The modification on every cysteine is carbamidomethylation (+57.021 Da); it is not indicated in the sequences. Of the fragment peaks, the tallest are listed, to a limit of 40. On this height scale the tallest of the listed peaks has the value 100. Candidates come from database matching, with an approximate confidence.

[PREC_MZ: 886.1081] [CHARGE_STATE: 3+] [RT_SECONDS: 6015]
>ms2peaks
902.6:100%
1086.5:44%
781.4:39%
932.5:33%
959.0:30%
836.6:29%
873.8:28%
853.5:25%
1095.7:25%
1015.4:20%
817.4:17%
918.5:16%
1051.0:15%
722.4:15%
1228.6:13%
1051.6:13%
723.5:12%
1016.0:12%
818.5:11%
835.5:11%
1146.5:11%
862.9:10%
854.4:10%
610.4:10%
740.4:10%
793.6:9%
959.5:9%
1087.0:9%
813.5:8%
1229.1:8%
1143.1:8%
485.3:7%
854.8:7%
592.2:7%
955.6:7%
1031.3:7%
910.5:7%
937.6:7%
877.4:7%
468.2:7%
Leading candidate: SLGNIAALLGGKPSCADVNDADADALK (near certain, 99%)
PTMs: only the fixed ones; Calculated monoisotopic mass: 2655.3174 Da; Explained intensity: 78%; Cleavages seen: 12 of 26; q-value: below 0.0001; Source protein: SSD domain-containing protein (AB1Y20_002357, A0AB34J942); Protein's organism: Prymnesium parvum; Measured neutral mass: 2655.302 Da; Residues the ladder does not order: S1-L2, G3-N4, G11-K12, P13-A16, N19-K27
Marked peaks: 468.2 = b5-NH3, 485.3 = b5, 610.4 = b7-NH3, 722.4 = b8-H2O, 740.4 = b8, 781.4 = y15²⁺, 813.5 = b17²⁺, 835.5 = b9-H2O, 836.6 = b9-NH3 or y16-H2O²⁺, 853.5 = b9, 854.4 = b9 iso1, 862.9 = b18²⁺, 873.8 = y17²⁺, 902.6 = y18²⁺, 910.5 = b10, 932.5 = y9, 959.0 = y19²⁺, 1015.4 = y20²⁺, 1031.3 = y10, 1051.0 = y21²⁺, 1086.5 = y22²⁺, 1095.7 = b12, 1143.1 = y23²⁺, 1146.5 = y11, 1228.6 = y25²⁺

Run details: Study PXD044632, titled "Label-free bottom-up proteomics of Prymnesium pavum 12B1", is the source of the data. The sample comes from Prymnesium parvum. Cleavage enzyme: trypsin. Measured on Orbitrap Fusion (CID). The fragment scans are low resolution (about ±0.5 m/z).